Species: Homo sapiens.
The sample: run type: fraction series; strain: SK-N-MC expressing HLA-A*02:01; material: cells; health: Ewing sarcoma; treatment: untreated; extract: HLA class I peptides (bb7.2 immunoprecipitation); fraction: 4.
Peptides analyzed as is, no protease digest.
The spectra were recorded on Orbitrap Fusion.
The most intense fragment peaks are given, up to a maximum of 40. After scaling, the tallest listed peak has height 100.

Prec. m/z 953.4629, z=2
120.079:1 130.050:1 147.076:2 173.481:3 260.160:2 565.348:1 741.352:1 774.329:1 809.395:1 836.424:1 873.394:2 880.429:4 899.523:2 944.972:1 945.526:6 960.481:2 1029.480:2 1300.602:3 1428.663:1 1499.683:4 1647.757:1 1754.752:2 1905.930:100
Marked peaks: y1 +Q 147.076, y2 +L 260.160, b7 774.329, b8 +V 873.394, b10 +GV 1029.480, b13 +DGV 1300.602, b14 +Q 1428.663, b15 +A 1499.683, b17^2+ +FL 880.429, y1-NH3 130.050, b8-CH4SO 809.395, b15-H2O^2+ 741.352, parent 1905.930, immonium F 120.079
Top candidate: GM[Oxidation]PTSHFVGVDGVQAFLQ - 0.90
Calculated mass: 1904.9091 Da | Matched intensity: 87% | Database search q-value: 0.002 | From protein: Protocadherin gamma-A11 (PCDHGA11, Q9Y5H2) | Protein's organism: Homo sapiens | Measured neutral mass: 1904.911 Da